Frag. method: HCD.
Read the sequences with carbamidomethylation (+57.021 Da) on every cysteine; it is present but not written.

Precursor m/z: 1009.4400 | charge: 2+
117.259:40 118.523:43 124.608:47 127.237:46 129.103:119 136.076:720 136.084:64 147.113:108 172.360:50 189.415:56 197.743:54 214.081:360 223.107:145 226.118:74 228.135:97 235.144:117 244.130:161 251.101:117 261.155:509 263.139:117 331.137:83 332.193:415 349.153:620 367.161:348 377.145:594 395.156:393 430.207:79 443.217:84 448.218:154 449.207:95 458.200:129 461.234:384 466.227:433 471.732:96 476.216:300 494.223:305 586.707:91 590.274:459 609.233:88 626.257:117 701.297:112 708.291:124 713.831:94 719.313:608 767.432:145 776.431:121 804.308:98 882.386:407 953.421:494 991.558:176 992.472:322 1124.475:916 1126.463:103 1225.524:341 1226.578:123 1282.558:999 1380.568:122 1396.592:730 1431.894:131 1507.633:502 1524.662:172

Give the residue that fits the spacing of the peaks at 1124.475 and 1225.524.
Here the gap is 101.049, a match for threonine (T) with its residue mass of 101.048.

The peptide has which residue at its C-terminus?
Lysine [K].

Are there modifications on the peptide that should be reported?
No modifications to list.

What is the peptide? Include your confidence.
{"GSSYVQNGTGNAYEEEANK": 0.99}

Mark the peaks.
1282.558 = y12 | 1124.475 = y10 | 1396.592 = y13 | 136.076 = immonium Y | 349.153 = int(NAY) | 719.313 = y6 | 377.145 = b4-H2O | 261.155 = y2 | 1507.633 = y14-NH3 | 953.421 = y8 | 590.274 = y5 | 466.227 = a5 | 332.193 = y3 | 882.386 = y7 | 395.156 = b4 | 461.234 = y4 | 214.081 = b3-H2O | 367.161 = a4 | 1225.524 = y11 | 494.223 = b5 | 476.216 = b5-H2O | 1524.662 = y14 | 244.130 = y2-NH3 | 223.107 = int(SY-CO) | 129.103 = y1-H2O | 235.144 = int(YV-CO) | 263.139 = int(YV) | 251.101 = int(SY) | 147.113 = y1 | 228.135 = int(VQ) | 443.217 = y4-H2O